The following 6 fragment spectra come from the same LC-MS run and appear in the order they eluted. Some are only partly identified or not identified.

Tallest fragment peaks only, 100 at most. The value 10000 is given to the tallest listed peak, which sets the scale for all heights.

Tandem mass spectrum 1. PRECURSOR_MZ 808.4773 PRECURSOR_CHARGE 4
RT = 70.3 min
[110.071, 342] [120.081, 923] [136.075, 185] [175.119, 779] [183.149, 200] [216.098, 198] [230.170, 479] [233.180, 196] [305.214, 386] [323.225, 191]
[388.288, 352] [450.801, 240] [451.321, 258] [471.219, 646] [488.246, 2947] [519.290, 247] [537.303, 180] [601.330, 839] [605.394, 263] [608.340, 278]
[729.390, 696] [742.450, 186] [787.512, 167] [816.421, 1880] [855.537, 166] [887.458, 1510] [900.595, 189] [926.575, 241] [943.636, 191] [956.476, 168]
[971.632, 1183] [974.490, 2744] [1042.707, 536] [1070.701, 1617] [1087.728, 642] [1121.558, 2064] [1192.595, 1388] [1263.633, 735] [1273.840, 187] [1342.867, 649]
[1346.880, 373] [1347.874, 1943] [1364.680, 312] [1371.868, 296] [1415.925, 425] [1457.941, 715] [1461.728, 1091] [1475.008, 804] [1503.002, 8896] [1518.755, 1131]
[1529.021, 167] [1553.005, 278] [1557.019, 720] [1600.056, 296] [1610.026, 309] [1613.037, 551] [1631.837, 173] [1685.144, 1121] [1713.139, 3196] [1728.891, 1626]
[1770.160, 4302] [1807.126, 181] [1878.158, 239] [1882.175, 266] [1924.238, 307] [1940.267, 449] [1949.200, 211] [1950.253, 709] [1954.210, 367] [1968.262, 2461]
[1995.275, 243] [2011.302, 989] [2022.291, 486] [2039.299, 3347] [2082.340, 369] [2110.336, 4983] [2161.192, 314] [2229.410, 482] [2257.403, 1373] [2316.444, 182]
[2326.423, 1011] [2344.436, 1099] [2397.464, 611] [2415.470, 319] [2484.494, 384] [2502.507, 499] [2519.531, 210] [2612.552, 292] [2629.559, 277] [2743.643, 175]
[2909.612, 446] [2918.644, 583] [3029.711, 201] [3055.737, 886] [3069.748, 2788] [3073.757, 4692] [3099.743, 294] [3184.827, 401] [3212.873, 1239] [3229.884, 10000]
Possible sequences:
1. [+304.2071]-GR[+28.0313]GALLAVK[+304.2071]PLGPTAAFSASQIPSER (confidence 80%)
Fragment ions: y1 +R = 175.119, y4 +PSE = 488.246, y5 +I = 601.330, y6 +Q = 729.390, y7 +S = 816.421, y8 +A = 887.458, y9 +S = 974.490, y10 +F = 1121.558, y11 +A = 1192.595, y12 +A = 1263.633, y13 +T = 1364.680, y14 +P = 1461.728, y15 +G = 1518.755, y16 +L = 1631.837, y17 +P = 1728.891, y18 +K[+304.2071] = 2161.192, b5 = 787.512, b6 +L = 900.595, b6(2+) = 450.801, b7 +A = 971.632, b8 +V = 1070.701, b9 +K[+304.2071] = 1503.002, b10 +P = 1600.056, b11 +L = 1713.139, b12 +G = 1770.160, b14 +PT = 1968.262, b15 +A = 2039.299, b16 +A = 2110.336, b17 +F = 2257.403, b18 +S = 2344.436, b19 +A = 2415.470, b20 +S = 2502.507, b22 +QI = 2743.643, y4-17 = 471.219, y9-18 = 956.476, b14-18 = 1950.253, b18-18 = 2326.423, b19-18 = 2397.464, b20-18 = 2484.494, b21-18 = 2612.552, a7 = 943.636, a8 = 1042.707, a9 = 1475.008, a11 = 1685.144, a14 = 1940.267, a15 = 2011.302, a16 = 2082.340, a17 = 2229.410, a18 = 2316.444, int(SQ) = 216.098, int(PLGPTA) = 537.303, Imm-F = 120.081, whole tag = 305.214

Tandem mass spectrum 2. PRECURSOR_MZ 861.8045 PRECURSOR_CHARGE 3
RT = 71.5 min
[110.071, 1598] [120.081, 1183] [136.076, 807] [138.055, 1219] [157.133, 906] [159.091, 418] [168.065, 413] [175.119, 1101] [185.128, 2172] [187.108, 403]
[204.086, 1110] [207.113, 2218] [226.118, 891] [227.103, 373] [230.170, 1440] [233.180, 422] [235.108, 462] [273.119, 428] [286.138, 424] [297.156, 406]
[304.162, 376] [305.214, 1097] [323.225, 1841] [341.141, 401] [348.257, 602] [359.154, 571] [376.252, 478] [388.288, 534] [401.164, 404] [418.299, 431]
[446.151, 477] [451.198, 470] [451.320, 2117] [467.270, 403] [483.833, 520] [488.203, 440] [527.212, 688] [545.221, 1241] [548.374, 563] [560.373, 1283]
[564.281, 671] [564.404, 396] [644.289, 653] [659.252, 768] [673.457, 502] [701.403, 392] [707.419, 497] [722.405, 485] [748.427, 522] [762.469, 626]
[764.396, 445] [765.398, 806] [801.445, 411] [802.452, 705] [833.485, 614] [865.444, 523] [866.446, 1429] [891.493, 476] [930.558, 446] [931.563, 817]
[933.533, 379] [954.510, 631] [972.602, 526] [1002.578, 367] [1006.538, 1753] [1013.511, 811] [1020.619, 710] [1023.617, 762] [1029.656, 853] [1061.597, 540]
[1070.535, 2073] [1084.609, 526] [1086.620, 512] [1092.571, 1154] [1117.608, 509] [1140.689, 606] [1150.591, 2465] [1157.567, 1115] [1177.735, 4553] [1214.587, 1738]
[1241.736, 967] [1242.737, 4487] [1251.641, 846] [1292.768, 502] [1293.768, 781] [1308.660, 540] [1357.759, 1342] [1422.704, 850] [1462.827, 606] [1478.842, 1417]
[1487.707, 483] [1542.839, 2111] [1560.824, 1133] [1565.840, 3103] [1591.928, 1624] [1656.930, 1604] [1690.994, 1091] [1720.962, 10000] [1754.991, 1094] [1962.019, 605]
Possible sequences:
1. IAVGSDADVVIWDPDK[+304.2071]M[+15.9949]K[+304.2071] (confidence 80%)
2. IAVGSDADVVIWDP[+15.9949]DK[+304.2071]MK[+304.2071] (confidence 5%)
The site of the modification is ambiguous.
Fragment ions (top candidate): y1 +K[+304.2071] = 451.320, y5 = 1242.737, y6 +D = 1357.759, y8 +IW = 1656.930, b2 +IA = 185.128, y6-64 = 1293.768, a2 = 157.133, Imm-W = 159.091, whole tag = 305.214

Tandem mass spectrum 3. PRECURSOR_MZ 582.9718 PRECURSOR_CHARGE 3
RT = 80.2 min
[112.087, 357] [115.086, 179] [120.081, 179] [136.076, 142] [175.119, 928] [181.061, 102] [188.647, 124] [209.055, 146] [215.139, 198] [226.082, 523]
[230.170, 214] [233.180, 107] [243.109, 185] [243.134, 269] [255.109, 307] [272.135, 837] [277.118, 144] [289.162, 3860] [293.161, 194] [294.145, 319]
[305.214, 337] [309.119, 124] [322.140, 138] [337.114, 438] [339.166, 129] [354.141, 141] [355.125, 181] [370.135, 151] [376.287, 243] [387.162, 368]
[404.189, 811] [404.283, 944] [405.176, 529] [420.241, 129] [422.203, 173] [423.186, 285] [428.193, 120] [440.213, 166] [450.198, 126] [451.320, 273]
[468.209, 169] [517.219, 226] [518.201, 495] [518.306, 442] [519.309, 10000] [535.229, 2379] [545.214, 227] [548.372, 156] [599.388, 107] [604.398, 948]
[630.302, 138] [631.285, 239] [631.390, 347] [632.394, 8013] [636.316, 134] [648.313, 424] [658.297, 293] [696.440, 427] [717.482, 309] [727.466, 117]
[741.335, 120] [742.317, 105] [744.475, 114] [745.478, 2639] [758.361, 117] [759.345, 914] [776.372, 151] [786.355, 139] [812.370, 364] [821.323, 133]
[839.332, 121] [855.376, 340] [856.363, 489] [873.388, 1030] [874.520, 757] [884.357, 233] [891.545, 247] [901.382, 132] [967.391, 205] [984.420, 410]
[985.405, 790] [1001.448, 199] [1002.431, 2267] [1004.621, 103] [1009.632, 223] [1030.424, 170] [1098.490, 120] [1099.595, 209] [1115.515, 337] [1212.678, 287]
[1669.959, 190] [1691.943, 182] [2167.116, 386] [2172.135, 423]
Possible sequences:
1. [+304.2071]-VDILENQ[-17.0265]LMDNR (confidence 40%)
2. [+304.2071]-VDILEN[-17.0265]QLMDNR (confidence 35%)
The site of the modification is ambiguous.
Fragment ions (top candidate): y1 +R = 175.119, y2 +N = 289.162, y3 +D = 404.189, y4 +M = 535.229, y5 +L = 648.313, y6 +Q[-17.0265] = 759.345, y7 +N = 873.388, y8 +E = 1002.431, y9 +L = 1115.515, b1 +[+304.2071]-V = 404.283, b2 +D = 519.309, b3 +I = 632.394, b4 +L = 745.478, b5 +E = 874.520, b7 +NQ[-17.0265] = 1099.595, b8 +L = 1212.678, y2-17 = 272.135, y3-17 = 387.162, y4-18 = 517.219, y4-17 = 518.201, y5-18 = 630.302, y5-17 = 631.285, y6-18 = 741.335, y6-17 = 742.317, y7-18 = 855.376, y7-17 = 856.363, y7-18(2+) = 428.193, y8-18 = 984.420, y8-17 = 985.405, y9-17 = 1098.490, b4-18 = 727.466, a1 = 376.287, a3 = 604.398, a4 = 717.482, int(LE-28) = 215.139, int(NQ[-17.0265]) = 226.082, int(LE) = 243.134, int(ENQ[-17.0265]-18) = 337.114, int(NQ[-17.0265]L) = 339.166, int(ENQ[-17.0265]) = 355.125, int(LENQ[-17.0265]) = 468.209, Imm-R-17 = 112.087, whole tag = 305.214

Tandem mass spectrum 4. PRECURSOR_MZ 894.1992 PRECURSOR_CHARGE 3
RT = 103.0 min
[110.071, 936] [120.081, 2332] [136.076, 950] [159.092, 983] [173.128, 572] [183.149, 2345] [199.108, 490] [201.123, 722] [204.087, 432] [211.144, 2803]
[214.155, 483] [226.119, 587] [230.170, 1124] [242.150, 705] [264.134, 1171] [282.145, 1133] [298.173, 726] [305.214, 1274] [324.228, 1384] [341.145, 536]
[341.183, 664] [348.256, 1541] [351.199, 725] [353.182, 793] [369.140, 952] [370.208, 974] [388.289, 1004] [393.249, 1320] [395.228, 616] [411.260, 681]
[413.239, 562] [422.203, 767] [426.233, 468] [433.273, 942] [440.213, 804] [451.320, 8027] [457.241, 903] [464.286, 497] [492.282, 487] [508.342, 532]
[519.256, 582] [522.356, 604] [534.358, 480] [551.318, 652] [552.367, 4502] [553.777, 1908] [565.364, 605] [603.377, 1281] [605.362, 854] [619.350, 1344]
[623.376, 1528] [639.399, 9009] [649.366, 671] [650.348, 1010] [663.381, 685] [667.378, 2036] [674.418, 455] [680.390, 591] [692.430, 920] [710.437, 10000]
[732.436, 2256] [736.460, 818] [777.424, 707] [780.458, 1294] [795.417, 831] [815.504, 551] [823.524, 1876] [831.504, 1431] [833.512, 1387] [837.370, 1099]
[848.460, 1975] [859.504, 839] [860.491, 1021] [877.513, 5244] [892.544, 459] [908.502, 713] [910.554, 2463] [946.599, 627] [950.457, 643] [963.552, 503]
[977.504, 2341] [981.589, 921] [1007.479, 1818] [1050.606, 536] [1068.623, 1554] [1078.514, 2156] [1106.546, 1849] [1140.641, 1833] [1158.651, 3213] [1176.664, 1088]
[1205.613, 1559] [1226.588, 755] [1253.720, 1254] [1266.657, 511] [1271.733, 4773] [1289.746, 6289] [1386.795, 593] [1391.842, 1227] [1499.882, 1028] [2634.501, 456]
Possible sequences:
1. QLQSPLPLPTTLPLLSASIASTK[+304.2071] (confidence 99%)
Theoretical neutral mass: 2679.5747 Da
Fragment ions: y1 +K[+304.2071] = 451.320, y2 +T = 552.367, y3 +S = 639.399, y4 +A = 710.437, y5 +I = 823.524, y6 +S = 910.554, y7 +A = 981.589, y8 +S = 1068.623, y11 +PLL = 1391.842, b2 +QL = 242.150, b3 +Q = 370.208, b4 +S = 457.241, b6 +PL = 667.378, b8 +PL = 877.513, b11 +PTT = 1176.664, b12 +L = 1289.746, b13 +P = 1386.795, b14 +L = 1499.882, y2-18 = 534.358, y4-18 = 692.430, y6-18 = 892.544, y8-18 = 1050.606, b3-17 = 353.182, b4-17 = 440.213, b6-18 = 649.366, b6-17 = 650.348, b8-18 = 859.504, b8-17 = 860.491, b11-18 = 1158.651, b12-18 = 1271.733, a2 = 214.155, int(LS-28) = 173.128, int(PL-28) = 183.149, int(PT) = 199.108, int(LS) = 201.123, int(PL) = 211.144, int(SPL) = 298.173, int(LPL) = 324.228, int(SPLP) = 395.228, int(PLLS) = 411.260, int(LPTT) = 413.239, int(LQSP) = 426.233, int(PLPTTL) = 623.376, whole tag = 305.214

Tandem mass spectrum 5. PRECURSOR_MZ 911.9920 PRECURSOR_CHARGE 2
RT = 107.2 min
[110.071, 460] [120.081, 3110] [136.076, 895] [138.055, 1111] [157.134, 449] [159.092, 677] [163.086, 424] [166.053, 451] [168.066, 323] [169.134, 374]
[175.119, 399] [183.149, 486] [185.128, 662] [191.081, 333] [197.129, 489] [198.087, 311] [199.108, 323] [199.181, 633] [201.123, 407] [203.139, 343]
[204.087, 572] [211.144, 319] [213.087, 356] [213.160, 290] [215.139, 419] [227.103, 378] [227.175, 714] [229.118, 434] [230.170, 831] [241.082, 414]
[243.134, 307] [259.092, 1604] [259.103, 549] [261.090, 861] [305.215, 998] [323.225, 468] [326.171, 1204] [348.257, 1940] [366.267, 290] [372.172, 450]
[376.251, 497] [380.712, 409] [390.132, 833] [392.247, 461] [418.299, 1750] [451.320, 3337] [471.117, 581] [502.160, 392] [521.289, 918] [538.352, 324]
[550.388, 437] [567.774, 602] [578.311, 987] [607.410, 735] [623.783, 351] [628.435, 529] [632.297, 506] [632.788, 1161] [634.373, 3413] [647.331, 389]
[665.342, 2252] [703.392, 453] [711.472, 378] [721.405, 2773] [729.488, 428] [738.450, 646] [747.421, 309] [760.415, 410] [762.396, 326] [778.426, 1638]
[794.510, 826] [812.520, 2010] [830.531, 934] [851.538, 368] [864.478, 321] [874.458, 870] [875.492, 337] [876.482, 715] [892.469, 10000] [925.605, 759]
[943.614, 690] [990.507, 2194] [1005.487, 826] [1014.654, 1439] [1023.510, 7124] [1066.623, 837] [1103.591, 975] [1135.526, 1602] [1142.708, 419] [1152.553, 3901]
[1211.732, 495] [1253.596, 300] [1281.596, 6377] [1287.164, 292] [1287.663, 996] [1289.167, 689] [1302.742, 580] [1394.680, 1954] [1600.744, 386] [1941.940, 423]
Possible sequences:
1. [+304.2071]-SELSGNMEELILAL (confidence 99%)
Theoretical neutral mass: 1821.9719 Da
Fragment ions: y2 +AL = 203.139, b1 +[+304.2071]-S = 392.247, b2 +E = 521.289, b3 +L = 634.373, b4 +S = 721.405, b5 +G = 778.426, b6 +N = 892.469, b7 +M = 1023.510, b8 +E = 1152.553, b9 +E = 1281.596, b10 +L = 1394.680, y2-18 = 185.128, b4-18 = 703.392, b5-18 = 760.415, b6-18 = 874.458, b8-17 = 1135.526, a6 = 864.478, a9 = 1253.596, int(LI-28) = 199.181, int(LS) = 201.123, int(EL-28) = 215.139, int(LI) = 227.175, int(EE-18) = 241.082, int(EL) = 243.134, int(EE) = 259.092, int(SGN) = 259.103, int(ME) = 261.090, int(MEE) = 390.132, whole tag = 305.215

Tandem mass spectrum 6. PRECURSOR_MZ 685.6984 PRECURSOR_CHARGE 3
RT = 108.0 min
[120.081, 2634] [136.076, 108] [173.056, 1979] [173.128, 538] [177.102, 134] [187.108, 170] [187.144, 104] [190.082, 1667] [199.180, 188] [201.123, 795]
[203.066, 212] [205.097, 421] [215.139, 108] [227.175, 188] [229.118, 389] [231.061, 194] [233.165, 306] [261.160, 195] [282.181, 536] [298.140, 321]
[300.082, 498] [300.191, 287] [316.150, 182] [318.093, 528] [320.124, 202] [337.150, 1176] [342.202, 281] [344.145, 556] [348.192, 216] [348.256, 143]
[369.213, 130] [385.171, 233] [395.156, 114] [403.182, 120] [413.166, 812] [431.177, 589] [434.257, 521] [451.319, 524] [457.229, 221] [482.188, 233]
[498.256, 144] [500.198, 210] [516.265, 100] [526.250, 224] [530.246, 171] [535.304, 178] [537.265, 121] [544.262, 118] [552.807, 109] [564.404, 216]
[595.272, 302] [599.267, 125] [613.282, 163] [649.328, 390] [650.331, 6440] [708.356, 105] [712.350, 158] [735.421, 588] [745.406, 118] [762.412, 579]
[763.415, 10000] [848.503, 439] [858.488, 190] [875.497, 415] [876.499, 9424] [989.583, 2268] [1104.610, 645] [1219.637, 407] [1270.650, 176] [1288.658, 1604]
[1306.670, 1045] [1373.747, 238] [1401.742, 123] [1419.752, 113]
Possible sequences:
1. [+304.2071]-ETDLLLDDSLVSLFGN (confidence 99%)
Theoretical neutral mass: 2054.0744 Da
Fragment ions: y2 +GN = 190.082, y3 +F = 337.150, y5 +SL = 537.265, b1 +[+304.2071]-E = 434.257, b2 +T = 535.304, b3 +D = 650.331, b4 +L = 763.415, b5 +L = 876.499, b6 +L = 989.583, b7 +D = 1104.610, b8 +D = 1219.637, b9 +S = 1306.670, b10 +L = 1419.752, y2-17 = 173.056, y3-17 = 320.124, b4-18 = 745.406, b5-18 = 858.488, b9-18 = 1288.658, b10-18 = 1401.742, a4 = 735.421, a5 = 848.503, int(SL-28) = 173.128, int(FG-28) = 177.102, int(VS) = 187.108, int(LL-28) = 199.180, int(SL) = 201.123, int(DS) = 203.066, int(FG) = 205.097, int(LL) = 227.175, int(DL) = 229.118, int(DD) = 231.061, int(LF-28) = 233.165, int(LF) = 261.160, int(SLV-18) = 282.181, int(DSL-18) = 298.140, int(DDS-18) = 300.082, int(SLV) = 300.191, int(DSL) = 316.150, int(DDS) = 318.093, int(DLL) = 342.202, int(LDD) = 344.145, int(SLF) = 348.192, int(LDDS) = 431.177, int(LLDD) = 457.229, Imm-F = 120.081

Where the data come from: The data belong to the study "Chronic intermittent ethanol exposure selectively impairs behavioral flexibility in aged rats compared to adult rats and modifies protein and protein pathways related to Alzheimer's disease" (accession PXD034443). The sample was sourced from Rattus norvegicus. The proteins were cleaved with trypsin. Data were collected on Q Exactive HF.